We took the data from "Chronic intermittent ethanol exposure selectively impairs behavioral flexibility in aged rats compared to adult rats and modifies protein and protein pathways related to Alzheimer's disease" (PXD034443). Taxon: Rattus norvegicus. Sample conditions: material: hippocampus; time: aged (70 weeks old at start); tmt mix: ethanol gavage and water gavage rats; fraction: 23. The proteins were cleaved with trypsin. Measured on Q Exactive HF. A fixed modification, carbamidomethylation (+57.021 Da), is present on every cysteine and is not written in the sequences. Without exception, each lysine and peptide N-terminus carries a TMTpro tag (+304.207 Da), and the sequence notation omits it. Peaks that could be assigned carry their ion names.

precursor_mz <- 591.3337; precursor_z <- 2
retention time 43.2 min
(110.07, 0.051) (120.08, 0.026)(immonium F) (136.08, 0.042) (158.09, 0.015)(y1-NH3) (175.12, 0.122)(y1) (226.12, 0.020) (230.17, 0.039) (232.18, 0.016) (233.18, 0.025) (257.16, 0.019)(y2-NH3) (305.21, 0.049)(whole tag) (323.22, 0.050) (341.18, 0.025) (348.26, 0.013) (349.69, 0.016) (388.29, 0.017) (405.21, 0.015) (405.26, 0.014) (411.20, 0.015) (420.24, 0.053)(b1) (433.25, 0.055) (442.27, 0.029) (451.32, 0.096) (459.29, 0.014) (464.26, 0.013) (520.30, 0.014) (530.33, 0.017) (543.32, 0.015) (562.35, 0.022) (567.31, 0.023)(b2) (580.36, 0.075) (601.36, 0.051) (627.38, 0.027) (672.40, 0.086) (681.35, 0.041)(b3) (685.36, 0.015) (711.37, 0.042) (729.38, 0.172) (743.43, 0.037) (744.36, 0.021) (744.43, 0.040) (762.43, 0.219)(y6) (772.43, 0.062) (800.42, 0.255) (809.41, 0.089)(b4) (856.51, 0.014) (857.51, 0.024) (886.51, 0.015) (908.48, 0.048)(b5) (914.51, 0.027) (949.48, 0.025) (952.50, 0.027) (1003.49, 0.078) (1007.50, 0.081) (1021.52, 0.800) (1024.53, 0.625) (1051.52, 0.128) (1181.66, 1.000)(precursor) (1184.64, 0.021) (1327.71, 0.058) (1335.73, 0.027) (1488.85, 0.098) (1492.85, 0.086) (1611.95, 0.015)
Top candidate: DFNQVVR 0.90
PTMs: only the fixed ones
Monoisotopic mass: 1180.6525 Da
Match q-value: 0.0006
Source protein: Mitogen-activated protein kinase kinase kinase kinase 3 (Map4k3, Q924I2)
Location: 726-732
Neutral mass: 1180.653 Da